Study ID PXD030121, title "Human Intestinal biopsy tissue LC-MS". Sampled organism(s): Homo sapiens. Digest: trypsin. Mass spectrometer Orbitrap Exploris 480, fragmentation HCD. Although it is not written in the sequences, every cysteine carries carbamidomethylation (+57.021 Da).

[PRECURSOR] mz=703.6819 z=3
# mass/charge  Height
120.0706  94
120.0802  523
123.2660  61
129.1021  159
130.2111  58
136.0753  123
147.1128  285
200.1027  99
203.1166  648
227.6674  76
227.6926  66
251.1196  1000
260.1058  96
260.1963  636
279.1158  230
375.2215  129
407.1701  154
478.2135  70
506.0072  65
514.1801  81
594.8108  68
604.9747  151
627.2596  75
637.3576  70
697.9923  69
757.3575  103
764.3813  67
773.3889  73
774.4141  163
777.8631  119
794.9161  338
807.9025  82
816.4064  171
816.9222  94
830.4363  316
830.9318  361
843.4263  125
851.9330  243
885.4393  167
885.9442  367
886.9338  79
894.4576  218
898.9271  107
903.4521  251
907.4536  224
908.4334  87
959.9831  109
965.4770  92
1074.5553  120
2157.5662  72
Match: FMQASEDLLK(carb)EHYVDLK, 90%
Molecular formula: C94H145N23O30S; Calculated mass: 2108.0248 Da; Neutral mass: 2108.024 Da
Peak annotations: immonium F = 120.08, y1-18 = 129.10, immonium Y = 136.08, y1 = 147.11, QA internal = 200.10, a2 = 251.12, MQ internal = 260.11, y2 = 260.20, b2 = 279.12, y3 = 375.22, b3 = 407.17, b4 = 478.21, y5 = 637.36, y12-17^2+ = 764.38, y6 = 774.41, y13-17^2+ = 807.90, y13^2+ = 816.41, y14-17^2+ = 843.43, y14^2+ = 851.93, y7-18 = 885.44, y7 = 903.45, y15-17^2+ = 907.45, y8 = 1074.56